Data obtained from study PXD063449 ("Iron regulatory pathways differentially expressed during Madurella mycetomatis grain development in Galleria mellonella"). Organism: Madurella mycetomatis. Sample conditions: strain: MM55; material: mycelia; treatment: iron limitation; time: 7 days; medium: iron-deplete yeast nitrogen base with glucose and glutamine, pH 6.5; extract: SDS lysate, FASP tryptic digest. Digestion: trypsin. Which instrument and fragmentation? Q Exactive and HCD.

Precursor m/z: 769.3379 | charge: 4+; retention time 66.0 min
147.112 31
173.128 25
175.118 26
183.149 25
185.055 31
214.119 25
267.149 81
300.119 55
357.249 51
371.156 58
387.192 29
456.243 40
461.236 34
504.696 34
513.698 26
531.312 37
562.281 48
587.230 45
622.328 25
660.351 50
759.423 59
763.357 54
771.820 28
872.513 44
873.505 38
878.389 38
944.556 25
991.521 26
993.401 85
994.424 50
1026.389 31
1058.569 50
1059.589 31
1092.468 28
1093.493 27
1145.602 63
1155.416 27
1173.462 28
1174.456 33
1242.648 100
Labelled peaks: 147.112 -> y1 +K, 461.236 -> y4 +GQE, 562.281 -> y5 +T, 763.357 -> y7 +SN, 878.389 -> y8 +D, 993.401 -> y9 +D, 1092.468 -> y10 +V, 1026.389 -> b9, 513.698 -> b9 2+, 1173.462 -> b10 +F, 587.230 -> b10 2+, 387.192 -> y3-NH3, 504.696 -> b9-H2O 2+, 1174.456 -> b10 isotope
Suggested sequence: EHHTFGSDDFLGESLYFVDDSNTGQEK [0.90]
Mods: none; Formula: C134H188N34O50; Precursor error: +0.4 ppm; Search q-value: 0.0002; Taxon: Madurella mycetomatis; Observed mass: 3073.322 Da; Residues whose order the peaks leave open: E1-D9, L11-F17, S21-N22, G24-E26